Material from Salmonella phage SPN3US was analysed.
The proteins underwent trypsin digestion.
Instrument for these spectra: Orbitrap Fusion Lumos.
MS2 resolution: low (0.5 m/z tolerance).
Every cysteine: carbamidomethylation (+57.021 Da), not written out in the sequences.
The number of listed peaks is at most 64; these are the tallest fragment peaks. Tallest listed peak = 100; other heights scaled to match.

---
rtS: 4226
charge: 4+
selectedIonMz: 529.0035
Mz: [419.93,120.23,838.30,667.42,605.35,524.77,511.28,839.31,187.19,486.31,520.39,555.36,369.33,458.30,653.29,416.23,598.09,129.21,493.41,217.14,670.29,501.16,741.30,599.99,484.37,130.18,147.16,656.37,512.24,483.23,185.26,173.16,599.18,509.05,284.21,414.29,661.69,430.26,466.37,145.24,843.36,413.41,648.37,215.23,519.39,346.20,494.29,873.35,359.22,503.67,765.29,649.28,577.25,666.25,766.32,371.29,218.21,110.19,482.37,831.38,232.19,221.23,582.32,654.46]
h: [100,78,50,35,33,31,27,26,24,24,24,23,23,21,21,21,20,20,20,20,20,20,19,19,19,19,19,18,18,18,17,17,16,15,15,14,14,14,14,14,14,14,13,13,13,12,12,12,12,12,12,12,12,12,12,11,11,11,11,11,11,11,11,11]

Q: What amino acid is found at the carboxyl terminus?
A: Arginine, R.

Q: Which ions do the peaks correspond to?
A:
- 232.19: y2 +GR
- 369.33: y3 +H
- 185.26: y3^2
- 555.36: y4 +W
- 670.29: y5 +D
- 741.30: y6 +A
- 838.30: y7 +P
- 419.93: y7^2
- 493.41: y8^2 +F
- 173.16: b2 +AT
- 414.29: b4 +LQ
- 666.25: b6 +HD
- 765.29: b7 +V
- 653.29: y5-NH3
- 524.77: parent-H2O^4
- 110.19: imm(H)
- 120.23: imm(F)
- 654.46: y5-NH3 13C
- 839.31: y7 13C

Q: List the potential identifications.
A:
1. ATLQHDVFDTFPADWHGR, probability 0.99

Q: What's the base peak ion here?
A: The peak at m/z 419.93 belongs to y7^2, i.e. the last 7 residues (PADWHGR), charge 2+.

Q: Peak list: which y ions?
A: y2, y3, y4, y5, y6, y7 and y8.

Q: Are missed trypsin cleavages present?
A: No missed cleavages.